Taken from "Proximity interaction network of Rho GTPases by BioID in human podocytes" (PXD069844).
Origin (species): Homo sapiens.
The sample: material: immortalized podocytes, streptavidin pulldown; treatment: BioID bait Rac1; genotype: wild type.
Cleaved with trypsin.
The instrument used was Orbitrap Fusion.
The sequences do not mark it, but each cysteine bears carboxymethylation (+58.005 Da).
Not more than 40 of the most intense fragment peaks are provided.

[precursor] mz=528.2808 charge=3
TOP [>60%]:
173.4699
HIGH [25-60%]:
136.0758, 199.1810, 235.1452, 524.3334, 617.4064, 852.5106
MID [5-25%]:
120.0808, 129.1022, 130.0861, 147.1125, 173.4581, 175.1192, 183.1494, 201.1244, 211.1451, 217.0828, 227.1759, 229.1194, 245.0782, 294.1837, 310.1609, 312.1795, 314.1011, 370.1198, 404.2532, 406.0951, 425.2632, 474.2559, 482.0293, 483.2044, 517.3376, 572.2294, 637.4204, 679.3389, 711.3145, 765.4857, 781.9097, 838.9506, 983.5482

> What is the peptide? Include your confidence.
* LIDECVSQIVLHR [99%]

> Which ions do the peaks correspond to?
175.1192: y1+; 199.1810: a2+; 227.1759: b2+; 312.1795: y2+; 406.0951: int(DEC); 425.2632: y3+; 524.3334: y4+; 637.4204: y5+; 765.4857: y6+; 852.5106: y7+

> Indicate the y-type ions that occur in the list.
y1, y2, y3, y4, y5, y6 and y7.